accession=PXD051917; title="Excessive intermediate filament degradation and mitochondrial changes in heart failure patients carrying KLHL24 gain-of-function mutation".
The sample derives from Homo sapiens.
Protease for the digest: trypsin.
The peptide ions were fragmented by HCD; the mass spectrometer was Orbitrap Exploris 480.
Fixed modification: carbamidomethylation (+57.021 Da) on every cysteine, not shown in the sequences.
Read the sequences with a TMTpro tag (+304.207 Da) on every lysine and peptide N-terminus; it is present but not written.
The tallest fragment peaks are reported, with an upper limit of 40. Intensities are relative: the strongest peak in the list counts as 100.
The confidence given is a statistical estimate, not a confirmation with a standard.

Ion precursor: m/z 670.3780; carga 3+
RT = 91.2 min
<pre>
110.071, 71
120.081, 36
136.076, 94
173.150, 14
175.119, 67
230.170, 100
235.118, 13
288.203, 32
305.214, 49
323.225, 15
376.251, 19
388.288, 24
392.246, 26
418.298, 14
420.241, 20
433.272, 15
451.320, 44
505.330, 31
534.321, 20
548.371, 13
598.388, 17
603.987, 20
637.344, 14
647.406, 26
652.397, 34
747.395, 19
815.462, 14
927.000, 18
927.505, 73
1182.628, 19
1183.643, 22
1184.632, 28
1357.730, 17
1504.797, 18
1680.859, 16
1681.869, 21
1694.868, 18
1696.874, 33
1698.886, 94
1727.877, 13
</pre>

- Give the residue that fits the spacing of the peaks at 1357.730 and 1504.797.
  They sit 147.067 apart, and that matches phenylalanine (F) (residue mass 147.068).

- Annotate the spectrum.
  175.12 [y1 +R], 1357.73 [y8], 1504.80 [y9 +F], 392.25 [b1 +S], 505.33 [b2 +I], 652.40 [b3 +F], 815.46 [b4 +Y], 120.08 [immonium F], 136.08 [immonium Y], 305.21 [intact tag]

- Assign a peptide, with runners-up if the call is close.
  SIFYEEELSKR [confident, 99%]

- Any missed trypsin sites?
  Missed after K10; count 1.

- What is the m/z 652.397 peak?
  m/z: 652.397 | Ion: b3 | Description: the first 3 residues (SIF), charge 1+

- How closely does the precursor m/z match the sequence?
  By calculation the m/z is 670.3782, which means an error of -0.2 ppm.

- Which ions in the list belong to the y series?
  y1, y8 and y9.